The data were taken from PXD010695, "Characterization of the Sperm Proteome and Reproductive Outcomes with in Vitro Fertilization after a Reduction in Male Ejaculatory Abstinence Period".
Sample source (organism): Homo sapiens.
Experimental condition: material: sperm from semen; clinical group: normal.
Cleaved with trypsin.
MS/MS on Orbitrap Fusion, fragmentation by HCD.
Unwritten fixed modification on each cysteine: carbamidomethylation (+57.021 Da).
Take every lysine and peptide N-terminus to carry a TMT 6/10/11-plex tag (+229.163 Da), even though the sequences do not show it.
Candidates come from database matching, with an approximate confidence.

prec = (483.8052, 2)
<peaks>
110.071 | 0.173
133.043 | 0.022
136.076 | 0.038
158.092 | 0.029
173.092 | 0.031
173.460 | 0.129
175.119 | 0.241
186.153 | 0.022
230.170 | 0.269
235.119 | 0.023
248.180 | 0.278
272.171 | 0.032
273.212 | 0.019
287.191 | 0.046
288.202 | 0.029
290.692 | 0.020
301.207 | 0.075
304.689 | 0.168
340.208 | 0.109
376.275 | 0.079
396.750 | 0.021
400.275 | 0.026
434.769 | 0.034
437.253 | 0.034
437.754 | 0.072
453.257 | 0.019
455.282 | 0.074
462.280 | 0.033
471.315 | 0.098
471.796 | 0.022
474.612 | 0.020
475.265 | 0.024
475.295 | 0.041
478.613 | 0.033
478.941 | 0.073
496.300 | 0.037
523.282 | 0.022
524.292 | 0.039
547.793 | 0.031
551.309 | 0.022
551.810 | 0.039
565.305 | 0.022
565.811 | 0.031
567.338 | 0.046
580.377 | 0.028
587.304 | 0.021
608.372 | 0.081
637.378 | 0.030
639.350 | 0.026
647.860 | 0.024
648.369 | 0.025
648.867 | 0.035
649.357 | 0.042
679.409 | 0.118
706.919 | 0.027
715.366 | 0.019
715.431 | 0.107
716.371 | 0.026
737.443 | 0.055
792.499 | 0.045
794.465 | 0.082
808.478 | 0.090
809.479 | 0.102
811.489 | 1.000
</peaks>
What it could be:
1. GLAHAIR (prob. 95%)
Mods: only the fixed ones
Chemical formula: C40[13C]4H76N13[15N]O10
Theoretical neutral mass: 965.5973 Da
Mass error: -1.5 ppm
Share of listed intensity explained: 34%
Backbone bonds with an ion: 6 of 6
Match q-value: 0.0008
Neutral mass: 965.596 Da
Assigned peaks: 230.170 intact tag; 175.119 y1; 110.071 H immonium; 304.689 b4++; 679.409 b5; 340.208 b5++; 471.315 b3; 608.372 b4; 567.338 y5; 287.191 b1; 792.499 b6; 475.295 prec-NH3++; 496.300 y4; 158.092 y1-NH3; 288.202 y2; 580.377 a4; 400.275 b2; 396.750 b6++